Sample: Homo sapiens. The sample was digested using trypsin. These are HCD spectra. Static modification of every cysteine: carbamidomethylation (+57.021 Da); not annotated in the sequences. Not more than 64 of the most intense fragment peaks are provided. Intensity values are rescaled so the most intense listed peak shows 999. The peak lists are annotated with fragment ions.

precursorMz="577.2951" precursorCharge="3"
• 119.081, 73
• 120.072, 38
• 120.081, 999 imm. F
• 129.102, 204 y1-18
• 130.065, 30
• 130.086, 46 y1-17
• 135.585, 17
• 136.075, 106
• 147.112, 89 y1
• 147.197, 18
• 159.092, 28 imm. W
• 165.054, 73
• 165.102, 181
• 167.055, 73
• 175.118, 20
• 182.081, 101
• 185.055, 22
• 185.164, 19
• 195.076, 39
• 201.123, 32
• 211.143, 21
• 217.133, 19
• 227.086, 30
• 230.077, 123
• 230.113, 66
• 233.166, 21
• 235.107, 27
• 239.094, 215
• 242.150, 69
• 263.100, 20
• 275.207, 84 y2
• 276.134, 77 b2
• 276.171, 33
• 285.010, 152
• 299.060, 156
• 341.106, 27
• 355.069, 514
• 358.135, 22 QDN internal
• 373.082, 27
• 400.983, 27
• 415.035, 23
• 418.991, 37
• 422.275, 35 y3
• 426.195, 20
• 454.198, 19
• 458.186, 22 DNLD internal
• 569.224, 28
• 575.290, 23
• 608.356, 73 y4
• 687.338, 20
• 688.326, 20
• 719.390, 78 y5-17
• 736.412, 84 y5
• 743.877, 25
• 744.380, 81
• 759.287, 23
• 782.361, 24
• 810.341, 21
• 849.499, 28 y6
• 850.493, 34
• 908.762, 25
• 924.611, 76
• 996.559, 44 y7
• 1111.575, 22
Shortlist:
1) FQDNLDFIQWFKK at M+1 (90%)
Modifications: none
Chemical formula: C84H117N19O21
Monoisotopic mass: 1727.8671 Da
Neutral mass: 1728.863 Da (M+1 peak)